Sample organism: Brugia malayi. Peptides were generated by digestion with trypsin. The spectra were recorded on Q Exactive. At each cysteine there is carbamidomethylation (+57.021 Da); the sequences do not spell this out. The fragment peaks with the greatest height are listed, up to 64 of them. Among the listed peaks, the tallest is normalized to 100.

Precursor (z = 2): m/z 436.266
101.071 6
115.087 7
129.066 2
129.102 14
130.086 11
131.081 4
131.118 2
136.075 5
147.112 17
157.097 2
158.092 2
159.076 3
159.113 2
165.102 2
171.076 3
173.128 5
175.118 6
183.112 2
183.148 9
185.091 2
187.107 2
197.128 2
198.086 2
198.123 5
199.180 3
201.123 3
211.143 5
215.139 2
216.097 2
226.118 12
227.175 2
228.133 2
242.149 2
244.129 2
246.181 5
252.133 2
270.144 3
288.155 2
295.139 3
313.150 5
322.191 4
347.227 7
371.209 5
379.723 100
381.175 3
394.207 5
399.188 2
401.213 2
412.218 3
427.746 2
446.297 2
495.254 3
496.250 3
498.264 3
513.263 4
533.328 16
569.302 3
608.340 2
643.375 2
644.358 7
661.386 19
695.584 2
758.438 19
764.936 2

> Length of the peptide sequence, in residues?
Residue count: 8.

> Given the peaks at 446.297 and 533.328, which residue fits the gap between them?
Taking the difference yields 87.031, in agreement with serine (S), residue mass 87.032.

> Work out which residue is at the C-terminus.
Lysine [K].

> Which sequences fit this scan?
LPQSVTVK
ID confidence: confident

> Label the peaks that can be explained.
y1 = 147.112 | y2 = 246.181 | y3 = 347.227 | y4 = 446.297 | y5 = 533.328 | y6 = 661.386 | y7 = 758.438 | y7++ = 379.723 | b2 = 211.143 | y1-H2O = 129.102 | y1-NH3 = 130.086 | y4-NH3++ = 215.139 | y6-H2O = 643.375 | y6-NH3 = 644.358 | y6-H2O++ = 322.191 | y7-NH3++ = 371.209 | b6-H2O = 608.340 | a2 = 183.148 | int(SV-CO) = 159.113 | int(VT-CO) = 173.128 | int(VT-H2O) = 183.112 | int(SV) = 187.107 | int(QS-H2O) = 198.086 | int(PQ-CO) = 198.123 | int(VT) = 201.123 | int(QS) = 216.097 | int(PQ) = 226.118 | int(SVT-H2O) = 270.144 | int(SVT) = 288.155 | int(PQS-H2O) = 295.139 | int(PQS) = 313.150 | int(PQSV) = 412.218 | int(PQSVT) = 513.263 | imm Q = 101.071

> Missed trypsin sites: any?
It has none.